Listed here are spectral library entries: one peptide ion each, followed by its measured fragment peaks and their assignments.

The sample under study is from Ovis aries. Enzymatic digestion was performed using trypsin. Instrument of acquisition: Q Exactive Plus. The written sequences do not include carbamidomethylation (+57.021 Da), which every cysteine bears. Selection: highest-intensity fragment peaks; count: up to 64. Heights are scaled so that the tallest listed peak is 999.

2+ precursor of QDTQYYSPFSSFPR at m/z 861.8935
119.082|31
120.081|83 immonium F
129.102|66
136.076|140 immonium Y
147.114|30
159.093|24
175.119|70 y1
212.103|115 internal TQ-H2O
217.134|32 internal PF-CO
227.066|58 b2-NH3
230.113|249 internal TQ
245.130|29 internal PF
255.145|78 y2-NH3
263.141|21
264.136|24
272.172|198 y2
282.111|28
283.105|30
299.138|31
300.118|63
309.118|32
310.103|174
327.130|296 b3-H2O
328.112|234 b3-NH3
332.160|49 internal SPF
345.140|199 b3
348.154|36 internal YSP
394.137|23
401.183|28
402.215|28 y3-NH3
410.170|23
412.145|33
419.244|75 y3
420.147|33
428.179|83
438.162|468
456.172|680 b4-NH3
506.275|87 y4
548.257|22
556.203|84
566.265|28 internal PFSSF
574.211|44
580.185|21
591.242|65
593.305|128 y5
601.224|34
602.219|25
619.235|373 b5-NH3
635.287|26
740.374|44 y6
819.409|35 y7-H2O
820.416|35 y7-H2O isotope
821.403|20
837.425|935 y7
856.340|23
864.354|76
894.441|41
906.442|58 y8-H2O
924.456|999 y8
1069.509|36 y9-H2O
1070.511|41 y9-H2O isotope
1087.520|825 y9
1232.574|25 y10-H2O
1250.585|351 y10
Assignment confidence: 99%

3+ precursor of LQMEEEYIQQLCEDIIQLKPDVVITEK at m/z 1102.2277
231.095|93 internal TE
241.082|164 internal EE-H2O
242.150|999 b2
242.187|105 internal LK
256.755|84
257.123|126 internal QQ
259.092|173 internal EE
261.090|113 internal ME
277.154|80 internal YI
328.051|79
353.181|127
370.209|140 internal IQQ
372.120|101 internal MEE-H2O
373.187|91 b3
377.202|320 y3
388.134|122 internal EEE
388.179|98
390.130|204 internal MEE
411.224|170 internal PDVV
422.156|113 internal EEY
422.568|90
470.305|94
490.287|234 y4
501.166|117
518.189|226 internal QMEE
519.180|178
589.351|157 y5
631.278|117 b5
646.258|103
650.964|96
688.423|158 y6
759.332|145
760.325|104 b6
768.409|91
855.401|121
869.393|92
900.505|784 y8
916.456|114
923.383|161 b7
983.448|136
1000.482|160
1028.594|469 y9
1051.466|95
1065.908|104
1126.590|216 y19-NH3++
1141.690|219 y10
1224.613|99
1253.721|123
1269.730|143 y11
1270.754|149
1382.807|316 y12
1495.911|126 y13
1504.684|155
1612.935|137
1756.818|141
1757.800|204
1900.013|248 y16
1900.969|207
2013.086|158 y17
2576.261|108
3108.315|108
Assignment confidence: 99%

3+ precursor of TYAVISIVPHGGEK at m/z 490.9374
102.055|37 immonium E
110.072|102 immonium H
120.081|79
129.102|583 y1-H2O
130.065|66
130.086|83 y1-NH3
136.076|305 immonium Y
143.118|417 internal AV-CO
147.113|145 y1
159.091|38
171.113|233 internal AV
173.128|210 internal IS-CO
175.119|85
185.165|130 internal VI-CO
187.144|44
192.102|70
193.096|53
198.124|50
200.140|38
201.123|171 internal IS
204.134|41
207.110|43
213.160|52 internal VI
215.139|38
216.134|107
217.108|38
227.102|47
235.118|63 internal PH
237.123|999 a2
256.145|38
258.145|68 y2-H2O
265.118|243 b2
274.118|65
276.155|39 y2
284.139|80
296.197|78
326.171|86
336.155|153 b3
353.218|75
367.197|89
389.239|52
390.198|186 y4
478.204|74 internal PHGGE
488.309|52
527.257|149 y5
537.240|61
568.297|42
581.326|74
598.335|93
606.299|115 y6-H2O
624.309|705 y6
678.357|93
680.383|81
714.402|261
722.382|37
723.378|177 y7
735.392|107
808.421|46
836.462|57 y8
898.455|57
900.476|40
923.494|216 y9
997.534|174
1036.577|51 y10
Assignment confidence: 99%

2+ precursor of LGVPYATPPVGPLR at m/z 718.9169
101.071|108
102.055|53
104.053|106
110.072|344
120.081|321
126.055|58
129.102|269
130.065|96
130.086|132
132.081|97
133.043|71
136.076|395 immonium Y
138.055|78
141.102|357
147.113|181
159.092|405
169.133|48
170.060|100
171.113|99 b2
173.129|103
175.119|178 y1
187.086|117
199.181|50
201.123|53
210.025|55
233.128|354
258.144|72
261.123|258
272.176|197
274.186|52
300.171|135
332.160|241 internal PYA
368.228|93 y7++
376.221|94
415.198|73
430.230|187
433.208|93 internal PYAT
524.269|56
549.276|48
556.317|67
578.281|91
603.291|124
638.397|127 y6
679.324|147
735.451|999 y7
783.302|75
792.467|52
795.416|56
835.415|151
836.508|249 y8
902.435|95
907.535|417 y9
909.528|55
914.346|48
950.447|130
1028.395|91
1039.440|50
1070.602|171 y10
1077.539|97
1078.526|77
1136.525|169
1137.510|99
1167.654|304 y11
1169.640|64
Assignment confidence: 99%

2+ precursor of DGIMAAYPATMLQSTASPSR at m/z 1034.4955
144.065|24
147.113|30
159.092|24
168.065|50
169.097|25 internal PA
175.119|75 y1
183.149|36
186.075|27
203.085|32 internal MA
204.087|80
211.145|25
226.118|38
245.130|27 internal IM
249.098|29
253.075|25
258.144|30 a3
263.139|57
271.146|25
274.121|48 internal MAA
281.070|77
286.139|122 b3
312.155|25
329.182|24 internal LQS
342.181|33 y3-NH3
359.204|51 y3
373.191|25 internal MLQ
404.182|25
428.139|37
428.214|32
443.195|35
446.171|31
446.236|35 y4
460.220|40 a5
470.207|37 b5-H2O
488.219|58 b5
513.243|24
531.260|63 a6
535.220|25
559.260|79 b6
670.299|30
695.395|59
696.388|34
705.350|41 y7
787.411|32
833.408|61 y8
834.422|26
946.492|60 y9
1036.507|41
1077.535|43 y10
1122.516|178
1178.582|52 y11
1249.621|42 y12
1256.609|92
1298.658|30
1302.648|23
1328.673|50 y13-H2O
1329.647|58 y13-NH3
1346.673|999 y13
1509.737|216 y14
1523.764|106
1580.770|133 y15
1651.802|85 y16
1733.907|55
1782.843|32 y17
Assignment confidence: 99%